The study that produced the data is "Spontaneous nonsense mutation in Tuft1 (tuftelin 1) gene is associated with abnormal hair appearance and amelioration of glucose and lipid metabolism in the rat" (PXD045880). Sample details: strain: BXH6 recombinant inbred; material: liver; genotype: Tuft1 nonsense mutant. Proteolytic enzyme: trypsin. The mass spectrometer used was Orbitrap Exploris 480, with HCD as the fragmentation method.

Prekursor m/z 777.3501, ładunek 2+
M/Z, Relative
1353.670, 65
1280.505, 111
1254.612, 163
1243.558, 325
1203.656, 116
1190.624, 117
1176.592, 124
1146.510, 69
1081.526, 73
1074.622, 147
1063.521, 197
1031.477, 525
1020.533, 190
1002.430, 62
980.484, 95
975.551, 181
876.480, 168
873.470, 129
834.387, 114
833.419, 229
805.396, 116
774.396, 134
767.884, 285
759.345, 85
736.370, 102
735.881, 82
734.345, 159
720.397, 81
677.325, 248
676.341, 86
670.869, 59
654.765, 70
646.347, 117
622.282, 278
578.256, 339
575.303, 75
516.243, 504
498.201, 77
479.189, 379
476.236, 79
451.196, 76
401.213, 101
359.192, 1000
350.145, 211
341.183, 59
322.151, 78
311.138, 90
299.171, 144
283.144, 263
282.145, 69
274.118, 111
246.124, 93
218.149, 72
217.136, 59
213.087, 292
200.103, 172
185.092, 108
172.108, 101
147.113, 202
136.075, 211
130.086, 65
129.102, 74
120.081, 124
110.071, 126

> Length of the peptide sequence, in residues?
A total of 12 residues.

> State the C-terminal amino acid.
That is arginine (R).

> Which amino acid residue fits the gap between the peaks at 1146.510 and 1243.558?
Gap of 97.048 observed, consistent with residue mass 97.053 for proline (P).

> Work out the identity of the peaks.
[(401.213, "y3"), (676.341, "y5"), (1031.477, "y8"), (516.243, "y8^2"), (1146.510, "y9"), (1243.558, "y10"), (622.282, "y10^2"), (311.138, "b2"), (283.144, "a2"), (120.081, "imm F"), (136.075, "imm Y")]

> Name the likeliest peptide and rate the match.
YFPDPEEFQPER
Est. probability: 99%
Further peaks fit a co-eluting peptide: QAVSM[Oxidation]FVQAVEEAK (2+), giving y1 147.113, b2 200.103, y2 218.149, b3 299.171, y4 476.236, y5 575.303, y7 774.396, y8 873.470, y9 1020.533, y12 1353.670